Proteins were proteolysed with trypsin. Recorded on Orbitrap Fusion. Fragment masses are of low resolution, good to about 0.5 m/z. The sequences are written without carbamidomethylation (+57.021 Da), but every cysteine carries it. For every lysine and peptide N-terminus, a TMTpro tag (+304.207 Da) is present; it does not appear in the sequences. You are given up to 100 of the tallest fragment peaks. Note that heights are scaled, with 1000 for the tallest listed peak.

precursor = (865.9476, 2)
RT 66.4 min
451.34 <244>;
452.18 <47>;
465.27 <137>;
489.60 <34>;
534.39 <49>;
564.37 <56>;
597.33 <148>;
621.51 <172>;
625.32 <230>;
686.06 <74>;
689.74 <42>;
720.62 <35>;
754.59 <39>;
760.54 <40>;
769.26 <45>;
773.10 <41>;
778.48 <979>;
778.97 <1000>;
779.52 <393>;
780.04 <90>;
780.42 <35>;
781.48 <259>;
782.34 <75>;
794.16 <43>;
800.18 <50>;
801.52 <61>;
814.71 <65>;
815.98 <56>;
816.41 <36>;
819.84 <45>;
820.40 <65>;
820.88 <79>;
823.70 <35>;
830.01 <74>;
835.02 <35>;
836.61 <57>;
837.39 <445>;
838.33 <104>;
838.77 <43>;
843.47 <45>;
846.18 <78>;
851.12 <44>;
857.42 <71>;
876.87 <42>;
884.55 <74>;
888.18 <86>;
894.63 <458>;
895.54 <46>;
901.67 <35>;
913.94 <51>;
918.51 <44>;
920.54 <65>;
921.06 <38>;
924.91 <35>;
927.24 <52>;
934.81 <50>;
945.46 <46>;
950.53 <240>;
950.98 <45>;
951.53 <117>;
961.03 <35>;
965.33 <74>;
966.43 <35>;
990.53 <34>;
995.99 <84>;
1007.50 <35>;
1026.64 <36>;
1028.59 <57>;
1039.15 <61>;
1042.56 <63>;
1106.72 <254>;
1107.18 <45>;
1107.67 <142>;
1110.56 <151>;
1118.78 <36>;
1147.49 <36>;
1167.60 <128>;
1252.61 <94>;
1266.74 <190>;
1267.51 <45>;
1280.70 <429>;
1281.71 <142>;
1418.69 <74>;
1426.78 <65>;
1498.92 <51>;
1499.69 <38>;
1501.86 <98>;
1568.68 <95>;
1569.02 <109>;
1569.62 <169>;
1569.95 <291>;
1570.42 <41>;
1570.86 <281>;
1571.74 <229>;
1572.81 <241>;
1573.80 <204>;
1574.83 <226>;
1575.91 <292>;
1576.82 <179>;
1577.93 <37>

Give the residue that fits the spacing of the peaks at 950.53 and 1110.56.
A residue mass of 160.03, that of cysteine (C) with carbamidomethylation, matches the observed gap of 160.03.

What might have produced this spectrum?
CCPDICGIK (very strong)

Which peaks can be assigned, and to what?
y1 at 451.34; y1 iso1 at 452.18; b1 at 465.27; a2 at 597.33; y3 at 621.51; b2 at 625.32; y4 at 781.48; y4 iso1 at 782.34; b4 at 837.39; b4 iso1 at 838.33; y5 at 894.63; y5 iso1 at 895.54; b5 at 950.53; y7 at 1106.72; b6 at 1110.56; b7 at 1167.60; a8 at 1252.61; y8 at 1266.74; b8 at 1280.70; b8 iso1 at 1281.71

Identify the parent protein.
WAP four-disulfide core domain protein 5 (SLPI, A0A5F7ZQ54), residues 63 to 71 (other genes whose proteins hold it: 1).

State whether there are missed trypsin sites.
The peptide contains none.